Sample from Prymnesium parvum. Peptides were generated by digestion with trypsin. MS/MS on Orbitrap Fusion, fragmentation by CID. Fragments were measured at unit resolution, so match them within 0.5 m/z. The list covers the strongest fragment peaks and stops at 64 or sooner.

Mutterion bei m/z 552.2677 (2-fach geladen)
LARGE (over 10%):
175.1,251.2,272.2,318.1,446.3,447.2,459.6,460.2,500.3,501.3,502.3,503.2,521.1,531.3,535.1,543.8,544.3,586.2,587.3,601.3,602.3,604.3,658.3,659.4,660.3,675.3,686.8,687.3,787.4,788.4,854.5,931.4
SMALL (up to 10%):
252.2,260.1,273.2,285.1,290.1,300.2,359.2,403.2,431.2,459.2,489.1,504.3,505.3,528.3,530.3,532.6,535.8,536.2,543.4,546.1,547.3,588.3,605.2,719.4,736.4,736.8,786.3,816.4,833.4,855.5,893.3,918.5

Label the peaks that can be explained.
175.1  y1 +R
272.2  y2 +P
403.2  y3 +M
500.3  y4 +P
601.3  y5 +T
658.3  y6 +G
786.3  y7 +Q
459.2  y8++ +M
318.1  b3 +VSM
446.3  b4 +Q
604.3  b6 +GT
300.2  b3-H2O
586.2  b6-H2O
587.3  b6-NH3
290.1  a3
543.4  precursor-H2O++
588.3  b6-NH3 iso1

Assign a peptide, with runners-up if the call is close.
VSMQGTPMPR (confidence 99%)